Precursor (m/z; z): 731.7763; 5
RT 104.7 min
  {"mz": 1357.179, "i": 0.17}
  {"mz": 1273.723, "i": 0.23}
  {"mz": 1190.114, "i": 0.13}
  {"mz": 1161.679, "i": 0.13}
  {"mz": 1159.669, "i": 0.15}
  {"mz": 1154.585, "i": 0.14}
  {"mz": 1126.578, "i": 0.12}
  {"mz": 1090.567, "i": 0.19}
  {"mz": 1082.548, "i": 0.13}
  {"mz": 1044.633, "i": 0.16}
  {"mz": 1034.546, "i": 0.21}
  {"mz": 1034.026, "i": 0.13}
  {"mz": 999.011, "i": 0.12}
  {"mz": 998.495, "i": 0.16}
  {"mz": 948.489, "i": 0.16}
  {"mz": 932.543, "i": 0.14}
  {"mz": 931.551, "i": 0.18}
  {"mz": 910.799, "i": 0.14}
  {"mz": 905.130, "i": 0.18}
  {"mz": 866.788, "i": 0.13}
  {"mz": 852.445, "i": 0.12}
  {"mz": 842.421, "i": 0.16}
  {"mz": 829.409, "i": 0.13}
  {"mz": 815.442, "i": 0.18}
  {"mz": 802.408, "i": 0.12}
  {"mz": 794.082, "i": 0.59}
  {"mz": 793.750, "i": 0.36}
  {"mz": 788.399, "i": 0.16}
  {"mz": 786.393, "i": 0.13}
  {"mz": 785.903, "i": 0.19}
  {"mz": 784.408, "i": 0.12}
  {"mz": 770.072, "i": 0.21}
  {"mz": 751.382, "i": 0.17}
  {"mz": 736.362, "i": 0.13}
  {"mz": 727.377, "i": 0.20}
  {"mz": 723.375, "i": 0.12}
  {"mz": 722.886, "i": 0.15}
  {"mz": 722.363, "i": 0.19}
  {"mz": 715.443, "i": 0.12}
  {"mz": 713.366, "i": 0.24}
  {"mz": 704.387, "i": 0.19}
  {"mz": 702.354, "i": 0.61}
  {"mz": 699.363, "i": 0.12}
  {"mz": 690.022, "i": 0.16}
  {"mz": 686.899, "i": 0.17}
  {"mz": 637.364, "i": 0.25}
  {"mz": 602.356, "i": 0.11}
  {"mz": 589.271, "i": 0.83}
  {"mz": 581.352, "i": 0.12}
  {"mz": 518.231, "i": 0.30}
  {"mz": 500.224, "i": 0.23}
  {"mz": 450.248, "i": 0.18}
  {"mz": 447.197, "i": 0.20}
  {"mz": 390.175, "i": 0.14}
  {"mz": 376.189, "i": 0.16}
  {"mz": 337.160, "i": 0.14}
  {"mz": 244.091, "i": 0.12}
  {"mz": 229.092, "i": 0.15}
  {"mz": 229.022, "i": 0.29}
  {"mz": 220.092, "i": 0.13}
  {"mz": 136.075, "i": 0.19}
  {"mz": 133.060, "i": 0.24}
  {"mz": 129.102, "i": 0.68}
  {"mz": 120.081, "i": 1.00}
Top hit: KHEDFDKAINVQEEKIAALQAFADQLIAAGHYA (highly likely, 90%)
Modified residues: none; Monoisotopic mass: 3653.8478 Da; Share of listed intensity explained: 47%; Protein match: Spectrin alpha chain, non-erythrocytic 1 (SPTAN1, Q13813); Location: 1486-1518; Species: Homo sapiens; Residues the ladder does not order: K1-Q12, E13-A17, F22-Q25, H31-A33
Fragment matches: 390.175 (y3), 447.197 (y4), 518.231 (y5), 589.271 (y6), 702.354 (y7), 815.442 (y8), 713.366 (b12++), 998.495 (b17++), 1034.026 (b18++), 1090.567 (b19++), 727.377 (b19+++), 1154.585 (b20++), 770.072 (b20+++), 1190.114 (b21++), 793.750 (b21+++), 785.903 (y15-H2O++), 786.393 (y15-NH3++), 244.091 (int(DQ)), 337.160 (int(AAGH)), 120.081 (Imm-F), 136.075 (Imm-Y), 794.082 (b21+++ iso1)

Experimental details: In terms of species, the sample is from Homo sapiens. Recorded for this sample: material: frontal cortex; clinical group: Alzheimer's disease. Enzyme used for proteolysis: Lys-N. Mass spectrometer Orbitrap Eclipse, fragmentation HCD.